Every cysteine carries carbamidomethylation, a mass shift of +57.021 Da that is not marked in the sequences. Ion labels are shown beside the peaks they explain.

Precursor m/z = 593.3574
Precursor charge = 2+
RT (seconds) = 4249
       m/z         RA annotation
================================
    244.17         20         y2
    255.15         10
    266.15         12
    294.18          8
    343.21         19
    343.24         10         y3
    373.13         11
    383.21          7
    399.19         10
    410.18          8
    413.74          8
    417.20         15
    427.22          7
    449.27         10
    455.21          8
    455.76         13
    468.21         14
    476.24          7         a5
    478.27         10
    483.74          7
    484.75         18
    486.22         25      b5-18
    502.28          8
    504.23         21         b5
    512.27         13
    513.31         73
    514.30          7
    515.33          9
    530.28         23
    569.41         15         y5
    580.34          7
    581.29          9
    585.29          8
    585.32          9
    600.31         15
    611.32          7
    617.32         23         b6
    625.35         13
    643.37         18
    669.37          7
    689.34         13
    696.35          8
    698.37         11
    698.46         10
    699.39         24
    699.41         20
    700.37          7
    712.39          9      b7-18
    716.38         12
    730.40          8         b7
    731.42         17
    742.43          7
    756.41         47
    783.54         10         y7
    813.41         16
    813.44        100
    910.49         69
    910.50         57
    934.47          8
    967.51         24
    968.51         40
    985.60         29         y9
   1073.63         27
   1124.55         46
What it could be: {"ISSDTILLVPK": "fairly confident, 90%"}
Modified residues: none
Calculated mass: 1184.7016 Da
Precursor mass error: -1.2 ppm
Share of listed intensity explained: 15%
Protein: Valine--tRNA ligase, mitochondrial (vas1, O14160)
Precursor neutral mass: 1184.700 Da
Further peaks fit a co-eluting peptide: AFGPGGWGLAPR (2+), giving y3 343.21, y5 513.31, y6 699.39, y7 756.41, y8 813.44, y9 910.50, y10 967.51

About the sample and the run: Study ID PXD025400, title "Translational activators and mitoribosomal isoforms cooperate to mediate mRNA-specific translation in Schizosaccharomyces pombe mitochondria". The analysed material came from Schizosaccharomyces pombe 927. Experimental condition: material: mitochondria; extract: anti-cMyc immunoprecipitate. Proteins were subjected to digestion with trypsin. Mass spectrometer used: timsTOF Pro.